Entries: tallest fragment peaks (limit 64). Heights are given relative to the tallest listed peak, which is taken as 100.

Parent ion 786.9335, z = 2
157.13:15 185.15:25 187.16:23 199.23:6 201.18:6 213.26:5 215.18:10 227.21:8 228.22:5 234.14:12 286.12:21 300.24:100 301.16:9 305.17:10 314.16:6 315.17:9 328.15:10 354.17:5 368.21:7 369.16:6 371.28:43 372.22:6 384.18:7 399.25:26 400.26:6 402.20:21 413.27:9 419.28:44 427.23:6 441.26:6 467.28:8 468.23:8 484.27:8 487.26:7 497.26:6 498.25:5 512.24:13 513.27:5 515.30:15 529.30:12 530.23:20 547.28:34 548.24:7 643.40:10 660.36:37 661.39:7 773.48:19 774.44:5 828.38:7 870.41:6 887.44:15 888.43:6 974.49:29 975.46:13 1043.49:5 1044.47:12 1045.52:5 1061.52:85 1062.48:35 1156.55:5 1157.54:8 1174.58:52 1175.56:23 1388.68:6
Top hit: LADVLSSNLLQNASK, near certain, 99%
Modifications: none
Formula: C67H117N19O24
Precursor error: +0.4 ppm
Intensity explained: 77%
Bond coverage: 12 of 14
Taxon: Trichodesmium erythraeum
Observed mass: 1571.852 Da
Stretches of unproven order: L1-A2, S14-K15
Interpreted peaks:
ion	m/z
a2	157.13
b2	185.15
y2	234.14
b3	300.24
y3	305.17
a4	371.28
b4	399.25
b4 isotope	400.26
y4-NH3	402.20
y4	419.28
a5	484.27
b5	512.24
b5 isotope	513.27
y5-H2O	529.30
y5-NH3	530.23
y5	547.28
y5 isotope	548.24
y6-NH3	643.40
y6	660.36
y6 isotope	661.39
y7	773.48
y7 isotope	774.44
y8-NH3	870.41
y8	887.44
y8 isotope	888.43
y9	974.49
y9 isotope	975.46
y10-H2O	1043.49
y10-NH3	1044.47
y10-NH3 isotope	1045.52
y10	1061.52
y10 isotope	1062.48
y11-H2O	1156.55
y11-NH3	1157.54
y11	1174.58
y11 isotope	1175.56
y13	1388.68

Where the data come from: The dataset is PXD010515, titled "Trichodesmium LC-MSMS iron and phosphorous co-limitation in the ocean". Taxon: Trichodesmium erythraeum IMS101. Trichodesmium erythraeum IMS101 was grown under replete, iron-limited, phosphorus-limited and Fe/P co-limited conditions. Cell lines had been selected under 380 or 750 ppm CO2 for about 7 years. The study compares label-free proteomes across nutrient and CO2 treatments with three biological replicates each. Conditions of this sample: strain: IMS101. Cleaved with trypsin. MS/MS acquired on Orbitrap Fusion. Fragment masses are of low resolution, good to about 0.5 m/z.